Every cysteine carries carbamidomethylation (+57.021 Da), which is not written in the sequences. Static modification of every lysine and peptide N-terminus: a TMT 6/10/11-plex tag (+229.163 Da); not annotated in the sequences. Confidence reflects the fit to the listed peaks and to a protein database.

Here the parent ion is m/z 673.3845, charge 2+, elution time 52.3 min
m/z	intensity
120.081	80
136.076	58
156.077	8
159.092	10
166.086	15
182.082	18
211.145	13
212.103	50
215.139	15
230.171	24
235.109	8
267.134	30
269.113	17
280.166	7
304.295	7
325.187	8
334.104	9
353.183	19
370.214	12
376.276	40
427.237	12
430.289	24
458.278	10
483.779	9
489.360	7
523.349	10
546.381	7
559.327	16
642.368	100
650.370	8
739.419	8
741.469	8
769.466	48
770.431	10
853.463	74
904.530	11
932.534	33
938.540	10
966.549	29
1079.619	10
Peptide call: SLPDPNLITF
Confidence in the match: 99%
Chemical formula: C60[13C]4H101N12[15N]O18 | Calculated monoisotopic mass: 1344.7492 Da | Precursor error: +3.9 ppm | Intensity explained: 53% | From protein: Active breakpoint cluster region-related protein (Abr, A0A0G2JTR4) | Cleavage: one end was not made by the enzyme
Labelled peaks: 120.081 (F immonium); 166.086 (y1); 211.145 (internal-LP); 212.103 (internal-PN); 215.139 (internal-IT); 230.171 (whole tag); 267.134 (y2); 325.187 (internal-PNL); 430.289 (b2); 642.368 (b4); 739.419 (b5); 853.463 (b6); 966.549 (b7)

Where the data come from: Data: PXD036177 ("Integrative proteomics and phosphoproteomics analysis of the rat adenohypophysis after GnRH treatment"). Species: Rattus norvegicus. Sample details: material: adenohypophysis; multiplexed conditions: negative control and GnRH (gonadorelin) treated. Peptides were produced with trypsin as the protease. The fragmentation method was HCD, and the measurements were made on Q Exactive HF.